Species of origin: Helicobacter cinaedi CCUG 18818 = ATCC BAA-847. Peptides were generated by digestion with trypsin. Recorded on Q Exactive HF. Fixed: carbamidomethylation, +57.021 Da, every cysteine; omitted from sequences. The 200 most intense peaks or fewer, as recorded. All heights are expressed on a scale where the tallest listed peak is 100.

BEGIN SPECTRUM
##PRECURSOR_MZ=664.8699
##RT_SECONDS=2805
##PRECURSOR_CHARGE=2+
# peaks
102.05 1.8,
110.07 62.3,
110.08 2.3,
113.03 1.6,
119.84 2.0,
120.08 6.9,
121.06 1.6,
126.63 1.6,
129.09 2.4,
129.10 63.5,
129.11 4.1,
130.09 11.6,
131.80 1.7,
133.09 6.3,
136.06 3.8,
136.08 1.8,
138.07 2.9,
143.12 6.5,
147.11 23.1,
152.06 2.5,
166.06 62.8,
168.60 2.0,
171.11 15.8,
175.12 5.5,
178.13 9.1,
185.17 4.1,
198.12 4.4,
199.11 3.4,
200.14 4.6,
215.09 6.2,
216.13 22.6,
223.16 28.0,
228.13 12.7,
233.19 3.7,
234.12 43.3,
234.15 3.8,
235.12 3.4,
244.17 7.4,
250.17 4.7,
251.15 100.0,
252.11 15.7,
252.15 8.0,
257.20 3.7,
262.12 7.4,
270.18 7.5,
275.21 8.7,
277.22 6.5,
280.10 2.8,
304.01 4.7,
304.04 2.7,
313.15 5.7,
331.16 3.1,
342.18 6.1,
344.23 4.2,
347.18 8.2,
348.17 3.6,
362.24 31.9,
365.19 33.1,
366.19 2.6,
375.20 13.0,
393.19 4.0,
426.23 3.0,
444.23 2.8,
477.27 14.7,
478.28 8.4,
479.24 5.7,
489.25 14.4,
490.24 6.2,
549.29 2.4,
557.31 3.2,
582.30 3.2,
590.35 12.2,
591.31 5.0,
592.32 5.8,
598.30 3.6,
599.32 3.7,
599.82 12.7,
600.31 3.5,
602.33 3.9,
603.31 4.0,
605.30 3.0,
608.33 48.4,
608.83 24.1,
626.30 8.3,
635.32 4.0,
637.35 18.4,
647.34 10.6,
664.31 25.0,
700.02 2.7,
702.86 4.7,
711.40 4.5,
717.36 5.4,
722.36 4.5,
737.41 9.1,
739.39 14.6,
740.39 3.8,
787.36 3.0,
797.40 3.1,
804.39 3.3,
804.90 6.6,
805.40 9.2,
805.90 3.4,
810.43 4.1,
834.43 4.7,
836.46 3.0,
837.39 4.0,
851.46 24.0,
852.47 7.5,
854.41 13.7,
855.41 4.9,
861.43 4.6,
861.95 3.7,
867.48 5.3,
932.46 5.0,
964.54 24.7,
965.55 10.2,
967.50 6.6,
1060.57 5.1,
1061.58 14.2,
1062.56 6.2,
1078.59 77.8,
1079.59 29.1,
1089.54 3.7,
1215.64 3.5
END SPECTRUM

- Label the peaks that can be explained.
  y1 +K: 147.11
y2 +K: 275.21
y3 +S: 362.24
y4 +D: 477.27
y5 +I: 590.35
y6 +F: 737.41
y7 +N: 851.46
y7 2+: 426.23
y8 +L: 964.54
y9 +N: 1078.59
y10 +H: 1215.64
y10 2+: 608.33
b2 +IH: 251.15
b3 +N: 365.19
b5 +LN: 592.32
b6 +F: 739.39
b8 +ID: 967.50
y1-H2O: 129.10
y1-NH3: 130.09
y2-H2O: 257.20
y3-H2O: 344.23
y7-NH3: 834.43
y9-H2O: 1060.57
y10-H2O 2+: 599.32
y10-NH3 2+: 599.82
b3-H2O: 347.18
b3-NH3: 348.17
b6-NH3: 722.36
a2: 223.16
a6: 711.40
int. SK-H2O: 198.12
int. NL-CO: 200.14
int. SK: 216.13
int. NL: 228.13
int. NF-CO: 234.12
int. HN: 252.11
int. NF: 262.12
int. DSK-H2O: 313.15
int. DSK: 331.16
int. NLN: 342.18
int. LNF: 375.20
int. HNLN: 479.24
int. NLNF: 489.25
imm(H): 110.07
imm(F): 120.08
b2 iso1: 252.15
b3 iso1: 366.19
y10 2+ iso1: 608.83
b6 iso1: 740.39
y7 iso1: 852.47
y9 iso1: 1079.59

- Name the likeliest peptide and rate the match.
  IHNLNFIDSKK
Confidence: 99%
Could also be: none

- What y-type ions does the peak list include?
  y1, y2, y3, y4, y5, y6, y7, y8, y9 and y10.

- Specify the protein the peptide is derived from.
  Thioredoxin-like fold domain-containing protein (HCCG_00884, A0ABN0BA56), residues 123 to 133 (other genes whose proteins hold it: 1).

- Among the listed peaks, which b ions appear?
  b2, b3, b5, b6 and b8.